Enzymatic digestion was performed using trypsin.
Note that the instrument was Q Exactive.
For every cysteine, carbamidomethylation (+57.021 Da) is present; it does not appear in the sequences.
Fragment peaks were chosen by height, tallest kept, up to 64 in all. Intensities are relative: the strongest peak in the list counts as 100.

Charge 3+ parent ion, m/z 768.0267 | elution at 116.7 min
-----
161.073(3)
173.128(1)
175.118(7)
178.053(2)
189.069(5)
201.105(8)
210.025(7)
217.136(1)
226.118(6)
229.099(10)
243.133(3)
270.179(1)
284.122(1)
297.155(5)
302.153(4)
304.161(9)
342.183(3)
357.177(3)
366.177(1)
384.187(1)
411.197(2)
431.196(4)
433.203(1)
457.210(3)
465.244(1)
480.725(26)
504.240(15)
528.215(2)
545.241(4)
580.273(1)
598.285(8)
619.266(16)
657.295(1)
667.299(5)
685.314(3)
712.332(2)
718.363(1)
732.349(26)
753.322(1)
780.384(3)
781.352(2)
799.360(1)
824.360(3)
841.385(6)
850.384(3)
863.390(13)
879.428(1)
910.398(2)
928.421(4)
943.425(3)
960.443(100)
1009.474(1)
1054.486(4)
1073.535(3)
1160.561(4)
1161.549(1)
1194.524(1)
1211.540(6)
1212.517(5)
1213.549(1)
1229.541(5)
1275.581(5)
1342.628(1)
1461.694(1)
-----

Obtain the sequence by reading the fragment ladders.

At charge 3+, a precursor m/z of 768.0267 gives a neutral mass of 2301.058 Da.

The y ladder begins at 19.018 (water plus a proton) and is read from the C-terminus:
y1 175.118: +156.100 = R
y2 304.161: +129.043 = E
y3 433.203: +129.042 = E
y4 504.240: +71.037 = A
y5 619.266: +115.026 = D
y6 732.349: +113.083 = L/I
y7 863.390: +131.041 = M
y8 960.443: +97.053 = P
y9 1073.535: +113.092 = L/I
y10 1160.561: +87.026 = S
y11 1275.581: +115.020 = D
y13 1461.694: +186.113 = possibly S + V (order not shown)
Last y ion to MH+: 840.37 = residues not identified by this step

For the b series, read from the N-terminus and start from a proton (1.007):
b2 189.069: +188.062 = possibly G + M, or S + T (order not shown)
b3 302.153: +113.084 = L/I
b4 431.196: +129.043 = E
b5 545.241: +114.045 = N
b(n) 841.385: +296.144 = residues not identified by this step
b(n) 928.421: +87.036 = S
b(n) 1229.541: +301.120 = possibly D + W (order not shown)
b(n) 1342.628: +113.087 = L/I

Joining the ladders at b 928.421 and y 1275.581: 99.07 = V

These singly charged ions give only part of the sequence: [188.062]LEN[296.144]SVDSLPMLDAEER. I and L are not distinguished.

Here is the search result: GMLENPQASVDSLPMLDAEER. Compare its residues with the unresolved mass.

- GM: calculated 188.062, observed 188.062
- PQA: calculated 296.148, observed 296.144
The peptide's calculated mass is 2301.062 Da.

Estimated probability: 99%
Matched peaks:
161.073: a2
175.118: y1
189.069: b2
201.105: internal PM-CO
226.118: internal PQ
229.099: internal PM
243.133: internal LE
297.155: internal PQA
302.153: b3
304.161: y2
342.183: internal LPM
357.177: internal LEN
384.187: internal PQAS
411.197: internal NPQA
431.196: b4
433.203: y3
457.210: internal PMLD
480.725: y8++
504.240: y4
528.215: b5-NH3
545.241: b5
598.285: internal PQASVD
619.266: y5
732.349: y6
753.322: b7-NH3
824.360: b8-NH3
841.385: b8
863.390: y7
879.428: y16++
910.398: b9-H2O
928.421: b9
943.425: y8-NH3
960.443: y8
1009.474: b10-H2O
1073.535: y9
1160.561: y10
1211.540: b12-H2O
1212.517: b12-NH3
1229.541: b12
1275.581: y11
1342.628: b13
1461.694: y13